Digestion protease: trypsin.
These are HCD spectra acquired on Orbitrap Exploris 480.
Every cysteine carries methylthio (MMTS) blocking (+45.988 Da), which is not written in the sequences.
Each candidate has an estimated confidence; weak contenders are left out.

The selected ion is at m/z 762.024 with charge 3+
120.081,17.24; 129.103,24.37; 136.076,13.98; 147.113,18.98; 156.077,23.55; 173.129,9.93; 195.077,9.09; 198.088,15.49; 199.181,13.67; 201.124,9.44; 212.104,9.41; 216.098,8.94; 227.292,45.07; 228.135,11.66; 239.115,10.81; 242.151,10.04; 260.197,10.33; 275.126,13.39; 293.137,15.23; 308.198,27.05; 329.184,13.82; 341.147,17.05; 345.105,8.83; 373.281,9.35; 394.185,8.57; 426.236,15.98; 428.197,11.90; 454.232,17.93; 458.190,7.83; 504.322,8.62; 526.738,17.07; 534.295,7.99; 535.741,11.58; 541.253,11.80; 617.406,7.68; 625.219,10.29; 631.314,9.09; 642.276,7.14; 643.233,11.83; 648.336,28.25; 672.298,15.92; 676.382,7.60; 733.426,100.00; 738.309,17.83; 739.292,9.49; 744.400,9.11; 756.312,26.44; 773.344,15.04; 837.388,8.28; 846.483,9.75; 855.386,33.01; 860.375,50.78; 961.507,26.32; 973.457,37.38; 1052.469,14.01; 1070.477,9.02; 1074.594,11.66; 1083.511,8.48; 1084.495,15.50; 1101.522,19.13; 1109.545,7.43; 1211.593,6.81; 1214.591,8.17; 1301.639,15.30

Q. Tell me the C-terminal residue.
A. Histidine (H).

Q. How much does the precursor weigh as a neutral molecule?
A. Neutral mass = 3 × (m/z − 1.00728) = 2283.050 Da.

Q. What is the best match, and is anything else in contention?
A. NPDDGGSIVQSLQISTMFTHH (strong, 95%); else PNDDGGSIVQSLQISTMFTHH (very weak, 5%)

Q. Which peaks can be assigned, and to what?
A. [(156.077, "y1"), (293.137, "y2"), (394.185, "y3"), (541.253, "y4"), (672.298, "y5"), (773.344, "y6"), (860.375, "y7"), (973.457, "y8"), (1101.522, "y9"), (1214.591, "y10"), (1301.639, "y11"), (212.104, "b2"), (643.233, "b7"), (756.312, "b8"), (855.386, "b9"), (1070.477, "b11"), (275.126, "y2-H2O"), (1083.511, "y9-H2O"), (1084.495, "y9-NH3"), (195.077, "b2-NH3"), (625.219, "b7-H2O"), (738.309, "b8-H2O"), (739.292, "b8-NH3"), (1052.469, "b11-H2O"), (173.129, "int. SI-CO"), (198.088, "int. QS-H2O"), (201.124, "int. SI"), (216.098, "int. QS"), (228.135, "int. VQ"), (239.115, "int. TH"), (242.151, "int. LQ"), (329.184, "int. QSL"), (345.105, "int. DDGG"), (120.081, "imm. F")]